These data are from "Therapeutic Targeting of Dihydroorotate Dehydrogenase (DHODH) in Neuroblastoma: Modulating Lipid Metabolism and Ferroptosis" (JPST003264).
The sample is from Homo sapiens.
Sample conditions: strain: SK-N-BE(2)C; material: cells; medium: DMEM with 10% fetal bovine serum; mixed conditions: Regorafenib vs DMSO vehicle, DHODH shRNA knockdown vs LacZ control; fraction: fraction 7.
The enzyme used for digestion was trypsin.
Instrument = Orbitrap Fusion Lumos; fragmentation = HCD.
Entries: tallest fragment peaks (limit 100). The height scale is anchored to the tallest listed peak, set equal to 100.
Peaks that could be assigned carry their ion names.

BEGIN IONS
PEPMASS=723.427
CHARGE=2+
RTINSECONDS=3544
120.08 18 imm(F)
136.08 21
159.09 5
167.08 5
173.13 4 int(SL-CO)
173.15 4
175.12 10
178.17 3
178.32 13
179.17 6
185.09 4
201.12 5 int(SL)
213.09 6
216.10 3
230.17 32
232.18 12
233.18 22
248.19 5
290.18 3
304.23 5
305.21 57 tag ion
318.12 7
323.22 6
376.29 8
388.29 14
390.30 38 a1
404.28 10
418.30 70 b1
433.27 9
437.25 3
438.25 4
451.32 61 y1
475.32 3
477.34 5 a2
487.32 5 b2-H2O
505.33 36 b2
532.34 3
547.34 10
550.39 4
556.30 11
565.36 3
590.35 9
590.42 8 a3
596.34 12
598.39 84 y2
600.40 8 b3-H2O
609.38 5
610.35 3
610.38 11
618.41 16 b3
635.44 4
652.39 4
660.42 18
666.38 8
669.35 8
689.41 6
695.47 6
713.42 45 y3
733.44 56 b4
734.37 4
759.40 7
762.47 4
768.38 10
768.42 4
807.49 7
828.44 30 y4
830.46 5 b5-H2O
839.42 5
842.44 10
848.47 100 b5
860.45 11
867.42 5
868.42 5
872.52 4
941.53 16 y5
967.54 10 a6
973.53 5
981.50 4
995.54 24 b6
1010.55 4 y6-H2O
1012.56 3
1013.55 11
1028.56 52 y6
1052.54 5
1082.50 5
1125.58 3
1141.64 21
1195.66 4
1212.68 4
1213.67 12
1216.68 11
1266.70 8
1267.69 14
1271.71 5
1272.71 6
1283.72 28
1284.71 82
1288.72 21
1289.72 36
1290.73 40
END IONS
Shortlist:
  (+304.21)-LSLDDFK(+304.21)	99%
Mods: a TMTpro tag on the N-terminus and a TMTpro tag on K7
Elemental formula: C54[13C]14H110N10[15N]4O19
Explained intensity: 50%
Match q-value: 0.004
Protein match: Thioredoxin-dependent peroxide reductase, mitochondrial (PRDX3, P30048)
Specificity: one end was not made by the enzyme
Stretches of unproven order: none